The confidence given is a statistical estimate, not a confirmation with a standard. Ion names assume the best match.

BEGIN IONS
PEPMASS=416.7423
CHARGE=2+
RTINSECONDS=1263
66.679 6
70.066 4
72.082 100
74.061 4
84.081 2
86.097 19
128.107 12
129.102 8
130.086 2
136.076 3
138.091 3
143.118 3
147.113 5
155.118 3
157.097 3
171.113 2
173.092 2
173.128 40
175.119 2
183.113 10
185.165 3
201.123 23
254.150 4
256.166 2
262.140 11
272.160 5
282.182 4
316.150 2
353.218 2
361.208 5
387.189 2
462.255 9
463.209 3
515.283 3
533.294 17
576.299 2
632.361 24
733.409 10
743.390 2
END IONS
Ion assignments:
| m/z | ion |
|---|---|
| 147.113 | y1 +K |
| 262.140 | y2 +D |
| 361.208 | y3 +V |
| 462.255 | y4 +T |
| 533.294 | y5 +A |
| 632.361 | y6 +V |
| 733.409 | y7 +T |
| 201.123 | b2 +VT |
| 129.102 | y1-18 |
| 130.086 | y1-17 |
| 515.283 | y5-18 |
| 183.113 | b2-18 |
| 282.182 | b3-18 |
| 353.218 | b4-18 |
| 173.128 | a2 |
| 143.118 | internal VA-28 |
| 171.113 | internal VA |
| 173.092 | internal AT |
| 254.150 | internal TVA-18 |
| 272.160 | internal TVA |
| 316.150 | internal TVD |
| 387.189 | internal ATVD |
| 72.082 | immonium V |
| 74.061 | immonium T |
| 84.081 | immonium K-17 |
Putative peptide: VTVATVDK (prob. 0.99)
Modifications: none
Chemical formula: C36H65N9O13
Cleavages seen: 7 of 7

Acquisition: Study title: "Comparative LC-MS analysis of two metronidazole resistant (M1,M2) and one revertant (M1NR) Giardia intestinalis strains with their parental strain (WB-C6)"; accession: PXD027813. The sample analysed here came from Giardia lamblia ATCC 50803. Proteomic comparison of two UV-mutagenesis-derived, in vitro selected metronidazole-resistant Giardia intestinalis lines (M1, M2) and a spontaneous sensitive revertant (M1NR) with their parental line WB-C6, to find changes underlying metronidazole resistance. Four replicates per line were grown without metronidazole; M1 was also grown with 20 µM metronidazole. The sample: material: trophozoite cells; medium: TYI-S-33; strain: WB-C6; genotype: parental, metronidazole sensitive. Proteolysis was carried out with trypsin. Tandem mass spectra were obtained on Q Exactive Plus by means of HCD fragmentation.